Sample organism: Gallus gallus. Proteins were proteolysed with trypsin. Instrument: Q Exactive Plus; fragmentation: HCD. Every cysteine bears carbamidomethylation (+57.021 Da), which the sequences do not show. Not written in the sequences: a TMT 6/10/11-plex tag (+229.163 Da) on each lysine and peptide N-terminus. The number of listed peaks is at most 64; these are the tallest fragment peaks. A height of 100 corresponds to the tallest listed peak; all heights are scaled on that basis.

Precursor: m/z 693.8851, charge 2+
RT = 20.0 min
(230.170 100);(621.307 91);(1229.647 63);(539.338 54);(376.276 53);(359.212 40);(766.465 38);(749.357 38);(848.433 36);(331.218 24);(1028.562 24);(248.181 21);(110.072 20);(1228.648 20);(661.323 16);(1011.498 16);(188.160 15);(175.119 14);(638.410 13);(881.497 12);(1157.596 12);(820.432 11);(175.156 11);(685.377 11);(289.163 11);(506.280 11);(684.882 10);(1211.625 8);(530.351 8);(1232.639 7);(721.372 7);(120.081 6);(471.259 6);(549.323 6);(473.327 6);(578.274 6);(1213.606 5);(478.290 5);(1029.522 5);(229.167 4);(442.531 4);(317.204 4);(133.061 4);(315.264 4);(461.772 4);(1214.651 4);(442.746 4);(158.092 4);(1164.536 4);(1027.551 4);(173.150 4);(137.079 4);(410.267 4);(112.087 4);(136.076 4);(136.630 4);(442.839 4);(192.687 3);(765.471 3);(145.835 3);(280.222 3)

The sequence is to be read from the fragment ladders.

Precursor record: m/z 693.8851 | charge 2+ | neutral mass 1385.756 Da.

y series | from C-terminus | start H2O + H+ (19.018):
y1 376.276: +357.258 = K(+229.16)
y2 539.338: +163.062 = Y
y3 638.410: +99.072 = V
y4 766.465: +128.055 = Q
y5 881.497: +115.032 = D
y6 1028.562: +147.065 = F
From: last y ion; to: whole peptide (MH+); difference: 358.20 = E with the terminal +229.16

The b ladder begins at 1.007 (a proton) and is read from the N-terminus:
b1 359.212: +358.205 = E with the terminal +229.16
b2 506.280: +147.068 = F
b3 621.307: +115.027 = D
b5 848.433: +227.126 = a gap that could be A + R, or L/I + N, or Q + V
b6 1011.498: +163.065 = Y
What remains between the final b ion and the whole peptide (MH+, less water)? 357.25 = K(+229.16)

Peptide match EFDQVYK; calc. mass 1385.760 Da.

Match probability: 99%
Labelled peaks: 120.081 F immonium, 136.076 Y immonium, 230.170 whole tag, 331.218 a1, 359.212 b1, 376.276 y1, 478.290 a2, 506.280 b2, 539.338 y2, 621.307 b3, 638.410 y3, 684.882 parent-H2O(2+), 685.377 parent-NH3(2+), 766.465 y4, 848.433 b5, 881.497 y5, 1011.498 b6, 1028.562 y6